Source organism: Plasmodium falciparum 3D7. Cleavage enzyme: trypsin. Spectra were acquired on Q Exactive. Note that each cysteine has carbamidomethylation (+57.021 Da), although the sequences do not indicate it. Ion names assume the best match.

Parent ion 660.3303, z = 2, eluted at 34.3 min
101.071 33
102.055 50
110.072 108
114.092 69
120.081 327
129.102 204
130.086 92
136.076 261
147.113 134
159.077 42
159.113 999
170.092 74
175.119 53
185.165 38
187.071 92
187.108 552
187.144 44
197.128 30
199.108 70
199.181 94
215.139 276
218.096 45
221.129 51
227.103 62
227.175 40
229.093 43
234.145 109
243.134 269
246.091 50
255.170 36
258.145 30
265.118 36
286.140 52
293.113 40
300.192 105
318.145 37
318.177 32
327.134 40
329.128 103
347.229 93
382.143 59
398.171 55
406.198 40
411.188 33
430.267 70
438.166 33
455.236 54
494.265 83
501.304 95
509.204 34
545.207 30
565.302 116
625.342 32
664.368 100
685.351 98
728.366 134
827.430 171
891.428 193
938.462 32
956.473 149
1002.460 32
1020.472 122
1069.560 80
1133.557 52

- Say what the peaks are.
  147.113 [y1], 234.145 [y2], 347.229 [y3], 494.265 [y4], 565.302 [y5], 728.366 [y6], 891.428 [y7], 1020.472 [y8], 1133.557 [y9], 187.108 [b2], 300.192 [b3], 129.102 [y1-H2O], 130.086 [y1-NH3], 430.267 [y4-CH4SO], 501.304 [y5-CH4SO], 664.368 [y6-CH4SO], 827.430 [y7-CH4SO], 956.473 [y8-CH4SO], 1002.460 [y8-H2O], 1069.560 [y9-CH4SO], 159.113 [a2], 215.139 [internal IE-CO], 243.134 [internal IE], 265.118 [internal EY-CO], 293.113 [internal EY], 327.134 [internal YY], 382.143 [internal YAM[Oxidation]], 398.171 [internal YYA], 406.198 [internal IEY], 545.207 [internal YYAM[Oxidation]], 102.055 [Imm-E], 136.076 [Imm-Y]

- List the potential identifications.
  1. SVIEYYAM[Oxidation]LSK 99%

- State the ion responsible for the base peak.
  At m/z 159.113: a2, corresponding to the first 2 residues (SV), charge 1+, minus CO.

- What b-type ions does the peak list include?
  b2 and b3.

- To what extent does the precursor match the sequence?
  The computed m/z is 660.3312; the error is therefore -1.4 ppm.

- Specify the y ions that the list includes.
  y1, y2, y3, y4, y5, y6, y7, y8 and y9.